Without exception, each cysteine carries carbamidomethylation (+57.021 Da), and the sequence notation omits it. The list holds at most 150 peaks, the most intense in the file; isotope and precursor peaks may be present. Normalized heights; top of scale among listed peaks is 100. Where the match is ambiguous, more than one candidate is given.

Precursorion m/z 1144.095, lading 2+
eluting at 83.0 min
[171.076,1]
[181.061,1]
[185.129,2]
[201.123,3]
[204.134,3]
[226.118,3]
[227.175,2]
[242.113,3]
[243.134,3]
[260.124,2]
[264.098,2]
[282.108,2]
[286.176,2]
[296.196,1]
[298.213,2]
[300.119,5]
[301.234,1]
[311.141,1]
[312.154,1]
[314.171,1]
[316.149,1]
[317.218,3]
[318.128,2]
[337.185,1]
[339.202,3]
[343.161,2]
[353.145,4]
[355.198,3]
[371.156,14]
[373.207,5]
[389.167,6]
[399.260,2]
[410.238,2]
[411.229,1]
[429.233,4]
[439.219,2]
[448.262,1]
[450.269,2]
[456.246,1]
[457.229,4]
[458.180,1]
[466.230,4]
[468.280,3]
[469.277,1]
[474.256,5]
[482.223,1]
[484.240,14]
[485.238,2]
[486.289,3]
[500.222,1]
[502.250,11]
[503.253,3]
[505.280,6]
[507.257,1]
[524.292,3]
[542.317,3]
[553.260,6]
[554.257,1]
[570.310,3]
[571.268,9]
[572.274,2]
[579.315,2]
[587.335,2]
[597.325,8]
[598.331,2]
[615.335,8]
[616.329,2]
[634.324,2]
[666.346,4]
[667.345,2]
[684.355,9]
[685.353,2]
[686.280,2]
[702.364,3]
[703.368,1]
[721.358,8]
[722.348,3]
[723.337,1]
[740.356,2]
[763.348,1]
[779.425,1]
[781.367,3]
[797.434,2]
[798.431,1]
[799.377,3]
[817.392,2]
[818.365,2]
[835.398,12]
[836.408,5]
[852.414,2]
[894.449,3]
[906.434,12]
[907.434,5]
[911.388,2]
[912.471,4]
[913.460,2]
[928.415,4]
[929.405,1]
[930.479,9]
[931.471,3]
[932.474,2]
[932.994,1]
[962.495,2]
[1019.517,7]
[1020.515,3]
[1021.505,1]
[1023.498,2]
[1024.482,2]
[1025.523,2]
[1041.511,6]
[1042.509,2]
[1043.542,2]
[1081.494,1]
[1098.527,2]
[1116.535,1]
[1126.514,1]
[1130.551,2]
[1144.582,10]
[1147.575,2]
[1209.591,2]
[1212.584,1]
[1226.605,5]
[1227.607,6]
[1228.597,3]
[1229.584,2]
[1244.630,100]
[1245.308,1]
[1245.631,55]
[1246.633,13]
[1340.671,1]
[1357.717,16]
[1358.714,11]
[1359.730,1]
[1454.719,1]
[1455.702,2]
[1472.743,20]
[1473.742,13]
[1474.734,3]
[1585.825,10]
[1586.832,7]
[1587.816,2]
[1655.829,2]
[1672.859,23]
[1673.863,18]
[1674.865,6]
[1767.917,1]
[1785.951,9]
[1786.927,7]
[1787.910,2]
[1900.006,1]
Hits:
1) ESTALLSLDIPQLANSEGMLGK: very high
Modified residues: none; Monoisotopic mass: 2286.1777 Da; Explained intensity: 74%; Cleavages seen: 18 of 21; Precursor neutral mass: 2286.175 Da
Identified fragments: y2 (204.134); y3 (317.218); y4 (448.262); y5 (505.280); y6 (634.324); y7 (721.358); y8 (835.398); y9 (906.434); y10 (1019.517); y11 (1147.575); y12 (1244.630); y13 (1357.717); y14 (1472.743); y15 (1585.825); y16 (1672.859); y17 (1785.951); b3 (318.128); b4 (389.167); b5 (502.250); b6 (615.335); b7 (702.364); b9 (930.479); y8-18 (817.392); y8-17 (818.365); y11-17 (1130.551); y12-17 (1227.607); y14-18 (1454.719); y14-17 (1455.702); y16-17 (1655.829); y17-18 (1767.917); b3-18 (300.119); b4-18 (371.156); b5-18 (484.240); b6-18 (597.325); b7-18 (684.355); b8-18 (797.434); b9-18 (912.471); a5 (474.256); a6 (587.335); int AL (185.129); int LS (201.123); int PQ (226.118); int LL (227.175); int STA-18 (242.113); int STA (260.124); int TAL (286.176); int ALL (298.213); int SLD (316.149); int IPQ (339.202); int STAL (373.207); int TALL (399.260); int PQLA (410.238); int LSLD (429.233); b5-18 M+1 (485.238); b5 M+1 (503.253); b6-18 M+1 (598.331); b7-18 M+1 (685.353); b7 M+1 (703.368); b8-18 M+1 (798.431); y8 M+1 (836.408); y9 M+1 (907.434); y10 M+1 (1020.515); y12 M+1 (1245.631); y12 M+2 (1246.633); y13 M+1 (1358.714); y14 M+1 (1473.742); y14 M+2 (1474.734); y15 M+1 (1586.832); y16 M+1 (1673.863); y16 M+2 (1674.865)

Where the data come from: The analysed material came from Segatella baroniae B14. Experimental condition: strain: B14; material: cells; medium: M2-B. The protease here was trypsin. The instrument in this experiment was Q Exactive HF; ions were fragmented by HCD.